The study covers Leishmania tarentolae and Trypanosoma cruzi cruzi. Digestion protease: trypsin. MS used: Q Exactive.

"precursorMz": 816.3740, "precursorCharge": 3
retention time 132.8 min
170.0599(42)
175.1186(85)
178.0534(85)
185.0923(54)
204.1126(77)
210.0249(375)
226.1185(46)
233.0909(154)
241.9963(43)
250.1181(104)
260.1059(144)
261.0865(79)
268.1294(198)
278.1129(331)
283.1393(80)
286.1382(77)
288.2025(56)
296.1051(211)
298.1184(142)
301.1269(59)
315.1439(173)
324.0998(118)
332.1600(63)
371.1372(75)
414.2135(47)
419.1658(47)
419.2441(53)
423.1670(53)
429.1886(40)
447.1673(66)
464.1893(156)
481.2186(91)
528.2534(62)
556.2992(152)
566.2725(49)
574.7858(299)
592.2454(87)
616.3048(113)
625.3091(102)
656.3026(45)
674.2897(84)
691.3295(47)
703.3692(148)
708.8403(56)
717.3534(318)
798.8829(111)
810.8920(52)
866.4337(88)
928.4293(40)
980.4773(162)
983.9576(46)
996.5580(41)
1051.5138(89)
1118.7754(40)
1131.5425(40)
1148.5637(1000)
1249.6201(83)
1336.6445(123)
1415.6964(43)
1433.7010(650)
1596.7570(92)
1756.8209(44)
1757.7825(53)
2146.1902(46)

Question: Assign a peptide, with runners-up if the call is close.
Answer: YNWQVC(cam)YPSTPANYFHMLR (secure)

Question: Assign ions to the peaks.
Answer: 175.12 -> y(1), 185.09 -> internal-PS, 250.12 -> a(2), 260.11 -> b(2)-H2O, 261.09 -> b(2)-NH3, 268.13 -> internal-PST-H2O, 278.11 -> b(2), 283.14 -> internal-PAN, 286.14 -> internal-PST, 288.20 -> y(2), 296.11 -> internal-C(cam)Y-CO, 301.13 -> internal-NW, 315.14 -> internal-WQ, 324.10 -> internal-C(cam)Y, 414.21 -> internal-WQV, 419.24 -> y(3), 423.17 -> internal-VC(cam)Y, 429.19 -> internal-NWQ, 447.17 -> b(3)-NH3, 464.19 -> b(3), 528.25 -> internal-NWQV, 556.30 -> y(4), 566.27 -> y(9)-NH3^2+, 574.79 -> y(9)^2+, 592.25 -> b(4), 616.30 -> y(10)-H2O^2+, 625.31 -> y(10)^2+, 674.29 -> b(5)-NH3, 703.37 -> y(5), 708.84 -> y(12)-NH3^2+, 717.35 -> y(12)^2+, 798.88 -> y(13)^2+, 866.43 -> y(6), 928.43 -> y(15)^2+, 980.48 -> y(7), 983.96 -> y(16)-NH3^2+, 1051.51 -> y(8), 1131.54 -> y(9)-NH3, 1148.56 -> y(9), 1249.62 -> y(10), 1336.64 -> y(11), 1415.70 -> y(12)-H2O, 1433.70 -> y(12), 1596.76 -> y(13)

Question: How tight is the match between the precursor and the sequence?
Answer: theoretical_mz=816.3735; error=+0.6 ppm.